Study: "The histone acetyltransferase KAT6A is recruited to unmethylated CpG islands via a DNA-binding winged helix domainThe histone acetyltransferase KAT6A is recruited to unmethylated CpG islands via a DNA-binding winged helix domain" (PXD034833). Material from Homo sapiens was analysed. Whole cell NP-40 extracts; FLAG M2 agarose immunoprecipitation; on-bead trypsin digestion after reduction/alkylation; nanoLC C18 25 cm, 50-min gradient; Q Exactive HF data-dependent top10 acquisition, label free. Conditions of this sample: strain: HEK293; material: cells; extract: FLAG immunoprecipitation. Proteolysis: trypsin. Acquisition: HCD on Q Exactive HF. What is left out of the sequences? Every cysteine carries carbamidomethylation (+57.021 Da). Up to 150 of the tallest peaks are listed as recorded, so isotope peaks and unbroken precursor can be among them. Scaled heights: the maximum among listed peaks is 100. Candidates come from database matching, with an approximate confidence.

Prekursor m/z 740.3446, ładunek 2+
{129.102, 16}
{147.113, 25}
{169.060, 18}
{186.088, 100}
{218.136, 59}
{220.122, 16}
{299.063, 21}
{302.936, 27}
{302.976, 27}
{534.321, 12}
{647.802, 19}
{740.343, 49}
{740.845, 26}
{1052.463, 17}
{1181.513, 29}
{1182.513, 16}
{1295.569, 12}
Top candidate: GQIEEQKEMMEK
Confidence in the match: high, 90%
Modifications: none | Precursor mass error: +0.1 ppm | Bond coverage: 4 of 11 | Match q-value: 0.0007 | Protein: Pre-mRNA-processing factor 6 (PRPF6, O94906) | Position in protein: 716-727 | Precursor neutral mass: 1478.675 Da
What each peak is:
129.102	y1-18
147.113	y1
169.060	b2-17
186.088	b2
647.802	y10^2
740.343	precursor^2
740.845	precursor^2 iso1
1052.463	y8
1181.513	y9
1182.513	y9 iso1